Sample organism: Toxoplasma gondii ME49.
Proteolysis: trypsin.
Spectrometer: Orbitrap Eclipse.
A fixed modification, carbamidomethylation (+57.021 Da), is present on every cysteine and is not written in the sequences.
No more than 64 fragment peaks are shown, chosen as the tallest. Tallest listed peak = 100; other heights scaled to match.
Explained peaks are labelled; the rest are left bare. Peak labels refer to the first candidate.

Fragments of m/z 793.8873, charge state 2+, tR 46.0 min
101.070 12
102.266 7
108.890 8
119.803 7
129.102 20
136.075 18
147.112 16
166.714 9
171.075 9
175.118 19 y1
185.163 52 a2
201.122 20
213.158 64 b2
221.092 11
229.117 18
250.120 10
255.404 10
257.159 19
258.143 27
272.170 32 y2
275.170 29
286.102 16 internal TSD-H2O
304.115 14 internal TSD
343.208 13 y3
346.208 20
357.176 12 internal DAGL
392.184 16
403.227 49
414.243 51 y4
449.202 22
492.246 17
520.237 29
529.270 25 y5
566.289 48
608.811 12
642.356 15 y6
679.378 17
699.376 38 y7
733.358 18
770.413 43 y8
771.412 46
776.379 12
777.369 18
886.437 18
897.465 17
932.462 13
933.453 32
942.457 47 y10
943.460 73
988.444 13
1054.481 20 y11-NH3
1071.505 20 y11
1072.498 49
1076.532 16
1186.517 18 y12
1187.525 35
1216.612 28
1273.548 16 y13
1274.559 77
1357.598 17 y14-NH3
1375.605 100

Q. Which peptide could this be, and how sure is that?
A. VLTSDEGDAGLDAAPR [0.99]

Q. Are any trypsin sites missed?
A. There are none.

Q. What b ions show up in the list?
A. b2.

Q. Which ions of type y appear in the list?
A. y1, y2, y3, y4, y5, y6, y7, y8, y10, y11, y12 and y13.